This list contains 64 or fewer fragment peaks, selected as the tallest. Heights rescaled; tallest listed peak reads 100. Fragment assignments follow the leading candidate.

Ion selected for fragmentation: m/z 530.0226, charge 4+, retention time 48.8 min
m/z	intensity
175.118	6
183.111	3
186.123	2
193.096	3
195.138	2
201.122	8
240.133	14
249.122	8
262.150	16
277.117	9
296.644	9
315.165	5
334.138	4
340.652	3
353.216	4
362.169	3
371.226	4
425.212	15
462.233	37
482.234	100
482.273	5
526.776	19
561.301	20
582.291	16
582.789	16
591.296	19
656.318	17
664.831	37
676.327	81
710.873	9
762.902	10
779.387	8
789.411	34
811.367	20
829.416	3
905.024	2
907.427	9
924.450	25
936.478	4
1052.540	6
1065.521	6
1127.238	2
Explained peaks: y1 (175.118), b2 (186.123), int EF-CO (249.122), y2 (262.150), int EF (277.117), y5-H2O(2+) (296.644), b3 (315.165), int GEF (334.138), y6-NH3(2+) (340.652), int EKL-H2O (353.216), int FVD (362.169), int EKL (371.226), y3 (425.212), b4 (462.233), y4 (482.234), y9(2+) (526.776), b5 (561.301), y10-H2O(2+) (582.291), y10-NH3(2+) (582.789), y10(2+) (591.296), y11-NH3(2+) (656.318), y11(2+) (664.831), b6 (676.327), b12(2+) (710.873), b7 (789.411), y7 (811.367), y8-NH3 (907.427), y8 (924.450), b8 (936.478), y9 (1052.540), b9 (1065.521)
Call: KGEFVDLFEKLNSQGYSR
Conf.: very strong
Could also be: n/a
Mods: none | Molecular formula: C95H145N25O30 | Calculated monoisotopic mass: 2116.0589 Da | Mass error: +1.1 ppm | Bonds covered: 15 of 17 | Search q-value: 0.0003 | Source protein: UvrABC system protein A (uvrA, A0QYW4) | Protein's organism: Mycolicibacterium smegmatis | Order taken from the database: K1-G2, S13-Q14

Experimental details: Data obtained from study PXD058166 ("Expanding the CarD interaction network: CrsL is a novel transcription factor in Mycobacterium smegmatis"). Organism(s): Mycolicibacterium smegmatis. Sample conditions: material: cells; genotype: ApeB-FLAG; treatment: anhydrotetracycline induction; dose: 10 ng/mL anhydrotetracycline; time: exponential phase (6 h); medium: Middlebrook 7H9 with 0.2% glycerol and 0.05% Tween 80; extract: anti-FLAG immunoprecipitation eluate. Peptides were produced with trypsin as the protease. Instrument used: Orbitrap Fusion Lumos. Fragmentation used: HCD.